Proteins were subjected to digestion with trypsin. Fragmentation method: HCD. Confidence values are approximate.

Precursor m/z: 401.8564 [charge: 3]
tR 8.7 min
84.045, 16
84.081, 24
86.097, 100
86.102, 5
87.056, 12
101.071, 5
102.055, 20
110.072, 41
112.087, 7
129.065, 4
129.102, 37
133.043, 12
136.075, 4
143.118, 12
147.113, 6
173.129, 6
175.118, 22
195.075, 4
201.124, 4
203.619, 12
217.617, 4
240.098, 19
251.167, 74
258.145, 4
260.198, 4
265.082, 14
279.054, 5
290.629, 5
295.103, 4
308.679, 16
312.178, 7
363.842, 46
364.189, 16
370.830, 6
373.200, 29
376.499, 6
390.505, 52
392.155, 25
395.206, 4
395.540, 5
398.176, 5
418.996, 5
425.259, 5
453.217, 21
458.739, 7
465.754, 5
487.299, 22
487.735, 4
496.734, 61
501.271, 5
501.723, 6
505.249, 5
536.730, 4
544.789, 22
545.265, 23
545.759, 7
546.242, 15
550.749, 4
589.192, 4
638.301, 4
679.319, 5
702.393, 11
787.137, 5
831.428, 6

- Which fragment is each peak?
  y1 +R	175.118
y4++ +GRL	251.167
y5++ +D	308.679
y6++ +E	373.200
y7++ +C[+57.0215]	453.217
y8++ +S	496.734
y9++ +P	545.265
y9+++	363.842
y6-H2O++	364.189
y8-H2O++	487.735
b2-NH3	195.075
a1	87.056
int PSC[+57.0215]ED	589.192
imm E-H2O	84.045
imm L/I	86.097
imm E	102.055
imm R-NH3	112.087
imm C(cam)	133.043

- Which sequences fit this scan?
  1. NPSC[+57.0215]EDGRLR 99%